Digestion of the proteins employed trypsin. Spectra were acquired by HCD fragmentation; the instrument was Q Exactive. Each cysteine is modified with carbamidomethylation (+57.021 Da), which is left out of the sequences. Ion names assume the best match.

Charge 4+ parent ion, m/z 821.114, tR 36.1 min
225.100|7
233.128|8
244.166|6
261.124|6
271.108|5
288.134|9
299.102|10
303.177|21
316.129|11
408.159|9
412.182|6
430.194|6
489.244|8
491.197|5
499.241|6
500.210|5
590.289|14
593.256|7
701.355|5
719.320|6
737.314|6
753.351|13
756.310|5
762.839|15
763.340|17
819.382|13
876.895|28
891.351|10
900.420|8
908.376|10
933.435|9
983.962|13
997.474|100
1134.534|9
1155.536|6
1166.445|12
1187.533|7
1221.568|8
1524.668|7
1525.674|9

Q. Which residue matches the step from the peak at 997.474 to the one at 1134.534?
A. Between the peaks lies a gap of 137.060, matching histidine (H), for which the residue mass is 137.059.

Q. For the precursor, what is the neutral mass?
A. 3280.427 Da, from (m/z − 1.00728) × 4.

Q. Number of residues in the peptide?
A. The peptide is 27 residues long.

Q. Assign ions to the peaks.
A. 225.10 SH internal, 233.13 YP-CO internal, 261.12 YP internal, 288.13 a2, 303.18 y2, 316.13 b2, 408.16 PYM(+15.99) internal, 430.19 EDGK internal, 489.24 y4, 499.24 y8²⁺, 590.29 y5, 719.32 y12²⁺, 737.31 PYM(+15.99)TLD internal, 753.35 y6, 762.84 y13²⁺, 763.34 y13²⁺ 13C, 819.38 y14²⁺, 876.90 y15²⁺, 891.35 b7-NH3, 900.42 y7, 908.38 b7, 933.44 y16²⁺, 983.96 y17²⁺, 997.47 y8, 1134.53 y9, 1155.54 y20-CH4SO²⁺, 1187.53 y20²⁺, 1221.57 y10, 1524.67 y13, 1525.67 y13 13C

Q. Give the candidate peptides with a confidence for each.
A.
#1 WEDGKEYPYM(+15.99)TLDISSESHPFYTGEQR	99%

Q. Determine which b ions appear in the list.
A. b2 and b7.

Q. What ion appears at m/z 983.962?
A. mz=983.962; ion=y17²⁺; description=the last 17 residues (TLDISSESHPFYTGEQR), charge 2+

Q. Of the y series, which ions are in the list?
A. y2, y4, y5, y6, y7, y8, y9, y10, y12, y13, y14, y15, y16, y17 and y20.

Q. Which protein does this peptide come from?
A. Large ribosomal subunit protein bL31B (rpmE2, B6EHZ6), residues 37 to 63.